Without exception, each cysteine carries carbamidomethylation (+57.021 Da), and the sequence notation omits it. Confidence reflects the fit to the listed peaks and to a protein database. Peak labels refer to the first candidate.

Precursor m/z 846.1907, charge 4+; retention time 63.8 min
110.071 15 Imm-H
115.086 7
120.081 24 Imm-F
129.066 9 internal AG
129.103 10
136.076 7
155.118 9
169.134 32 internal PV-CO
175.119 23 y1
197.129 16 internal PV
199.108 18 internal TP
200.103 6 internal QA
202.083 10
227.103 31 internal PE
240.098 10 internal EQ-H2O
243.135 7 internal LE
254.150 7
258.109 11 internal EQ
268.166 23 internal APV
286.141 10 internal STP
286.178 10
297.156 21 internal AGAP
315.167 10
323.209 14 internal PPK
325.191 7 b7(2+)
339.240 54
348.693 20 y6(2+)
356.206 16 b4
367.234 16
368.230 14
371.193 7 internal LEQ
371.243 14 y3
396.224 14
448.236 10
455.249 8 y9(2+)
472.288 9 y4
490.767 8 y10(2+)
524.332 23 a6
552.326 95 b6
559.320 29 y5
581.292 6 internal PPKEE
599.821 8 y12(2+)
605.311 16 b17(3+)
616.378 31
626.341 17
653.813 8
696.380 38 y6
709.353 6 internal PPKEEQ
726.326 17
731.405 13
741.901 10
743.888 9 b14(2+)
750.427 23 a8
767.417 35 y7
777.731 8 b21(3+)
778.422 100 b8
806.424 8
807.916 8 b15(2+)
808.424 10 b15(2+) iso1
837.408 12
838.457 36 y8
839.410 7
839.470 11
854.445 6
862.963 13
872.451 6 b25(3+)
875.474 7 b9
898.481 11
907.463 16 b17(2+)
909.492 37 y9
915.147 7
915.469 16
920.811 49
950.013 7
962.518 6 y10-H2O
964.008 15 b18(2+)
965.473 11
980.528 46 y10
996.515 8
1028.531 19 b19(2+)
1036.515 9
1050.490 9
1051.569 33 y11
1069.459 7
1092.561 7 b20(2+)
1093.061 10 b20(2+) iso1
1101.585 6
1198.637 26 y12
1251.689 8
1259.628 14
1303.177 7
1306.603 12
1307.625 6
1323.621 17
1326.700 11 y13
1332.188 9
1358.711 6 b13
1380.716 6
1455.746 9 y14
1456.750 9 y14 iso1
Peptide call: RAGAPVPEPPKEEQQQALEQFAAAAAHSTPVR (almost certain)
Modified residues: none; Chemical formula: C147H233N45O47; Precursor mass error: +3.3 ppm; Protein match: Band 4.1-like protein 3 (EPB41L3, Q9Y2J2); Residues: 28-59; Precursor neutral mass: 3380.734 Da; Residues the ladder does not order: R1-A4, P5-V6, P10-E13, Q16-A17, P30-V31

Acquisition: Sample origin: Homo sapiens. Experimental condition: clinical group: histologically normal; time: adult; material: frontal cortex; extract: basic reversed-phase peptide fractionation; method: basic reversed-phase fractionation, LTQ Orbitrap Elite; fraction: 12. Peptide fragmentation: HCD.